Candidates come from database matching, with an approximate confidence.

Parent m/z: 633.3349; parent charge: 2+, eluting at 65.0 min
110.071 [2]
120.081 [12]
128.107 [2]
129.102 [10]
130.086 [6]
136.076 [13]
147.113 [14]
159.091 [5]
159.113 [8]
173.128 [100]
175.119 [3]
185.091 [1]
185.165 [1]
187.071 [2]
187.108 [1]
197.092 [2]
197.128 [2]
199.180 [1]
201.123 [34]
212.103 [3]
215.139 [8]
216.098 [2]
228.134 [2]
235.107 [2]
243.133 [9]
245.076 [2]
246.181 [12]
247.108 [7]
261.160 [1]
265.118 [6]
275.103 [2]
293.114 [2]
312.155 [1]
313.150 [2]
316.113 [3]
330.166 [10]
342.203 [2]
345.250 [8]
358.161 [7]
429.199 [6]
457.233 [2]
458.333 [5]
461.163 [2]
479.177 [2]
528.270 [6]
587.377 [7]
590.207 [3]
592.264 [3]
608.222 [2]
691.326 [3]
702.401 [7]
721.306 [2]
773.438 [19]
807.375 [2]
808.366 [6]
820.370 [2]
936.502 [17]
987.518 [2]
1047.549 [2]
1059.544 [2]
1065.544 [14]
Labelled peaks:
mz,ion
147.113,y1
246.181,y2
345.250,y3
458.333,y4
587.377,y5
702.401,y6
773.438,y7
936.502,y8
1065.544,y9
201.123,b2
330.166,b3
129.102,y1-H2O
130.086,y1-NH3
312.155,b3-H2O
173.128,a2
187.071,int(AD)
215.139,int(LE-CO)
235.107,int(YA)
243.133,int(LE)
245.076,int(DE)
265.118,int(EY-CO)
275.103,int(EY-H2O)
293.114,int(EY)
316.113,int(ADE)
342.203,int(ELV)
358.161,int(DEL)
429.199,int(ADEL)
479.177,int(EYAD)
136.076,Y immonium
Top candidate: SLEYADELVVK
ID confidence: 0.99
Modifications: none
Formula: C57H92N12O20
Calculated monoisotopic mass: 1264.6551 Da
Mass error: +0.1 ppm
Share of listed intensity explained: 77%
Backbone bonds with an ion: 9 of 10
Taxon: Solanum lycopersicum
Order taken from the database: S1-L2

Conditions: The sample under study is from Solanum lycopersicum. Sample details: strain: Micro-Tom; material: stamens from 10 mm floral buds. enzyme=trypsin. Tandem mass spectra were obtained on Q Exactive.